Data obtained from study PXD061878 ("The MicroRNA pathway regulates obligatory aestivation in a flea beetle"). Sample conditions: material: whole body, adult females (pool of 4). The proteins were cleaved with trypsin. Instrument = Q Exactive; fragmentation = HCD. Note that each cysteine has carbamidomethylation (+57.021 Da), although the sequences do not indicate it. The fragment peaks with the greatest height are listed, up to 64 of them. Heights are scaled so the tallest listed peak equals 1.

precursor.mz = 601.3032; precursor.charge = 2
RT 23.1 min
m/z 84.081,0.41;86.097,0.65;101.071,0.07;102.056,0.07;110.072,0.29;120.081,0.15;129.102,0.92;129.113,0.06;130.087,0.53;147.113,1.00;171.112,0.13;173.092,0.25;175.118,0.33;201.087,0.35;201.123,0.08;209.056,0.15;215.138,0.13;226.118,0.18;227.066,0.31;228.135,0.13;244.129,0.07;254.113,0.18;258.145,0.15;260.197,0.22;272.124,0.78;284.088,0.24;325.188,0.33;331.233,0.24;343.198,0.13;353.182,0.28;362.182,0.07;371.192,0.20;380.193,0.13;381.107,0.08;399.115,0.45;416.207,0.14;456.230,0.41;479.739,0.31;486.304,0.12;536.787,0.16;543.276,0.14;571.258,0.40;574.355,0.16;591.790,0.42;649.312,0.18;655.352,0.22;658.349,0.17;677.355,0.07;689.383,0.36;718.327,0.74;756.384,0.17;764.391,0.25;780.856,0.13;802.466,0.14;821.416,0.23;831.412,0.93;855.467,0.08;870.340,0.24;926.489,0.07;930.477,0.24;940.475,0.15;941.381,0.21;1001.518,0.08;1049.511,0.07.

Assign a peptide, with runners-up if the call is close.
EAAVLFDSGHR, probability 99%

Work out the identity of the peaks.
* 86.097 = imm L/I
* 102.056 = a1
* 110.072 = imm H
* 120.081 = imm F
* 129.113 = imm R
* 171.112 = AV internal
* 173.092 = a2
* 175.118 = y1
* 201.087 = b2
* 244.129 = a3
* 254.113 = b3-H2O
* 272.124 = b3
* 343.198 = a4
* 353.182 = b4-H2O
* 371.192 = b4
* 416.207 = y7++
* 456.230 = y4
* 536.787 = y10++
* 571.258 = y5
* 718.327 = y6
* 831.412 = y7
* 930.477 = y8
* 1001.518 = y9

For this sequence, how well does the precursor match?
Calc. m/z 601.3016, error +2.6 ppm.

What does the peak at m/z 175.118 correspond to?
At m/z 175.118: y1, corresponding to the last residue (R), charge 1+.

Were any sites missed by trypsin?
No.

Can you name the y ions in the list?
y1, y4, y5, y6, y7, y8, y9 and y10.